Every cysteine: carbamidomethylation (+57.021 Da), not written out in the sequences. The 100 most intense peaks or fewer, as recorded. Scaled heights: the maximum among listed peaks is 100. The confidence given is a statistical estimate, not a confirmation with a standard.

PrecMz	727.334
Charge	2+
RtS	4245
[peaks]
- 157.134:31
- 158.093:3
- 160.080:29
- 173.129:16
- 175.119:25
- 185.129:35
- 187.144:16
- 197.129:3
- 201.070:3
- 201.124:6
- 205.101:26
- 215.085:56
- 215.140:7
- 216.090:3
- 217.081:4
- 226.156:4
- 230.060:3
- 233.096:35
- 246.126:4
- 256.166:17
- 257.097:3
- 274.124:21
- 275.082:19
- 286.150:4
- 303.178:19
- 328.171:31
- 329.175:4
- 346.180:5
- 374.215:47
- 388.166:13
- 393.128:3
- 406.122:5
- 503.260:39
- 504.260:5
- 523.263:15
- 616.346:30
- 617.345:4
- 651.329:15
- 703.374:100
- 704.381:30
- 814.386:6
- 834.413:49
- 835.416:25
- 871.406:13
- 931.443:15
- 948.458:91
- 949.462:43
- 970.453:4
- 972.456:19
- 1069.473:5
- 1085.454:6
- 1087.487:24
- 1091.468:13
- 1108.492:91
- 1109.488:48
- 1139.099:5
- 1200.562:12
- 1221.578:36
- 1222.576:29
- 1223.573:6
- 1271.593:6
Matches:
1) MTLCNMSIEAGAR - 0.99
Modified residues: only the fixed ones
Protein: 3-isopropylmalate dehydratase large subunit (leuC, A0A0K2GK01)
Location: 218-230
Precursor neutral mass: 1452.653 Da
Residues whose order the peaks leave open: M1-T2, G11-A12
Matched peaks:
y1 +R 175.119
y3 +GA 303.178
y4 +A 374.215
y5 +E 503.260
y6 +I 616.346
y7 +S 703.374
y8 +M 834.413
y9 +N 948.458
y10 +C 1108.492
y11 +L 1221.578
b2 +MT 233.096
b3 +L 346.180
y1-NH3 158.093
y3-NH3 286.150
y9-NH3 931.443
y10-NH3 1091.468
b2-H2O 215.085
b3-H2O 328.171
a2 205.101
internal-SI-CO 173.129
internal-TL-CO 187.144
internal-TL-H2O 197.129
internal-SI 201.124
internal-TL 215.140
internal-LC-CO 246.126
internal-LC 274.124
internal-CN 275.082
internal-LCN 388.166
internal-CNM 406.122
b2-H2O M+1 216.090
b3-H2O M+1 329.175
y5 M+1 504.260
y6 M+1 617.345
y7 M+1 704.381
y8 M+1 835.416
y9 M+1 949.462
y10 M+1 1109.488
y11 M+1 1222.576
y11 M+2 1223.573

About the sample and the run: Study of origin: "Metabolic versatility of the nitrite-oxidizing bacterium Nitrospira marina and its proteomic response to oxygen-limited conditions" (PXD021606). The sample was sourced from Nitrospira marina Nb-295. Conditions of this sample: strain: Nb-295; material: cells. Proteins were subjected to digestion with trypsin. The measurements were made on Q Exactive.